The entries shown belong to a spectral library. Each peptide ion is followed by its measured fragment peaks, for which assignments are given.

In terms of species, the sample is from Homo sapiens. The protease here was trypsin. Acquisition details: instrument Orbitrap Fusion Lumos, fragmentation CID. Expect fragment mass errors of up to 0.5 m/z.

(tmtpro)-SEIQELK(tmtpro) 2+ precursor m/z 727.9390
(1299.7,999)
(719.1,572) parent-H2O++
(706.4,457)
(1297.6,454)
(451.2,342) y(1)
(692.7,319)
(564.3,255) y(2)
(891.3,230) b(5)
(1004.5,180) b(6)
(934.3,177) y(5)
(1300.8,166)
(1225.6,161)
(762.3,155) b(4)
(693.5,150)
(634.4,132) b(3)
(1298.6,131)
(392.1,122) b(1)
(521.3,112) b(2)
(1295.5,109)
(1296.6,105)
(689.7,96)
(1063.6,87) y(6)
(697.4,85)
(821.2,85) y(4)
(711.1,55)
(1325.6,53)
(622.4,52)
(1328.6,51)
(230.1,50)
(1281.6,48)
(565.2,46) y(2) iso1
(668.8,45)
(892.0,45)
(1005.7,43) b(6) iso1
(1264.3,42)
(1013.7,42)
(821.8,41)
(1150.4,41)
(1279.6,41)
(305.2,39)
Confidence: confident, 99%

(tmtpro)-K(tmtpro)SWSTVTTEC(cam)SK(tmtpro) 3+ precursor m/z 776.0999
(1085.9,999)
(700.1,500) b(7)++
(1085.0,455)
(1029.5,373) y(6)
(1086.8,327)
(698.3,280) y(3)
(1048.9,246)
(695.3,228)
(649.3,226) b(6)++
(928.4,202) y(5)
(740.8,183)
(894.9,181) b(10)++
(767.3,179)
(1077.0,173)
(827.2,172)
(1084.0,163)
(538.2,147) y(2)
(640.5,140) b(6)-H2O++
(750.1,118)
(1011.4,115) y(6)-H2O
(741.8,113)
(814.1,110)
(451.1,105) y(1)
(910.4,100) y(5)-H2O
(766.4,96)
(814.7,95) b(9)++
(881.4,95)
(599.1,89)
(863.4,87)
(1077.7,85)
(715.6,84)
(535.3,83)
(805.8,80) b(9)-H2O++
(1395.8,77)
(599.7,71) b(5)++
(1243.5,69)
(1394.3,69)
(736.6,69)
(635.2,68)
(753.8,67)
Confidence: confident, 99%

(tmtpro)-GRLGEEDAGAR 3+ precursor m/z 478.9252
(531.3,999) b(7)++
(640.3,819)
(374.2,615) y(4)
(630.9,254) b(10)++
(639.0,239)
(448.9,231)
(638.2,160)
(472.9,154) parent-H2O+++
(470.0,148)
(725.3,125)
(409.3,108) b(5)++
(654.4,98)
(616.9,81)
(232.1,75)
(530.6,74)
(595.2,73) b(9)++
(473.7,61)
(906.4,58)
(375.1,56) y(4) iso1
(175.0,54) y(1)
(489.2,54) y(5)
(618.2,52) y(6)
(460.7,47)
(501.2,41) b(2)-NH3
(259.6,39) b(2)++
(467.1,39)
(436.0,38)
(458.2,37)
(233.2,37)
(459.2,37)
(652.9,36)
(724.2,36)
(632.0,35)
(641.8,35)
(303.1,34) y(3)
(802.2,31)
(801.1,31)
(464.8,30)
(619.1,30)
(445.5,30)
Confidence: confident, 99%

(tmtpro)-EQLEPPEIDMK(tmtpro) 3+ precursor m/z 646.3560
(567.5,999) y(7)++
(804.3,439) b(4)
(621.0,201) b(8)++
(451.3,183) y(1)
(697.4,165) y(3)
(805.4,160) b(4) iso1
(661.4,143)
(631.6,117)
(632.5,98)
(461.9,98)
(634.8,94)
(552.1,89)
(744.2,89) b(10)++ or y(10)-NH3++
(660.6,87)
(678.5,85) b(9)++
(446.8,85)
(637.2,79)
(582.4,71) y(2)
(564.4,63)
(630.6,58)
(638.0,58)
(635.9,52)
(622.4,50)
(628.5,50)
(452.3,47) y(1) iso1
(616.2,44)
(602.3,42)
(698.4,40) y(3) iso1
(566.8,39)
(447.6,39)
(553.1,38)
(558.2,38)
(558.9,36)
(711.1,34)
(620.1,34)
(905.3,32)
(450.5,31)
(606.6,31)
(602.9,30)
(658.0,30)
Confidence: confident, 99%

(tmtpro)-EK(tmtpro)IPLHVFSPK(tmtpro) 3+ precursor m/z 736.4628
(704.4,999) b(7)-H2O++
(1025.9,485)
(1027.2,147)
(663.8,89) b(6)++
(718.5,85)
(1314.6,82)
(713.2,76)
(652.6,71)
(782.4,69) y(4)
(727.0,65)
(548.3,62) y(2)
(1017.3,60)
(482.3,55)
(595.2,55) b(5)++
(787.0,51) b(8)++
(714.0,51)
(1018.1,48)
(490.3,46) b(3)++
(418.3,46)
(686.3,45)
(635.3,41) y(3)
(1228.5,34) y(8)
(510.1,33)
(596.5,32)
(989.5,30)
(707.4,29)
(549.3,28) y(2) iso1
(774.0,28)
(641.4,28)
(721.4,28)
(773.2,28)
(764.7,28)
(728.1,27)
(1232.8,26)
(830.2,25)
(1297.7,24)
(903.4,24)
(1250.5,24)
(715.6,24)
(730.1,23)
Confidence: confident, 98%

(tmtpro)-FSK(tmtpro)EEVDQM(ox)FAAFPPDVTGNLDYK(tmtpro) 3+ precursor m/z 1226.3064
(1078.1,999) b(13)++
(1522.7,951) y(11)
(1004.6,537) b(12)++
(761.9,384) y(11)++
(1523.9,253) y(11) iso1
(968.9,197) b(11)++
(1064.0,183)
(1669.8,122) y(12)
(1204.9,111)
(1425.8,98) y(10) or b(7)-H2O
(1186.0,93)
(933.5,91) b(10)++
(1046.0,90)
(972.5,87)
(835.4,66) y(12)++
(1521.7,65)
(1532.3,61) b(22)++
(1077.2,59)
(1761.6,55)
(722.3,54) b(7)++
(1191.1,54)
(1740.8,53) y(13)
(1670.9,53) y(12) iso1
(614.3,51) y(2)
(1443.7,50) b(7)
(1114.5,49) y(7)
(1328.6,48)
(937.0,46)
(1013.6,43) y(6)
(859.8,41) b(9)++
(909.3,41)
(1202.0,41)
(1126.6,40) b(14)++
(1032.2,40)
(1068.9,37) b(13)-H2O++
(729.3,33) y(3)
(1213.6,33) y(8)
(995.4,32)
(1505.6,31) y(11)-NH3
(1937.0,30) b(11)
Confidence: confident, 99%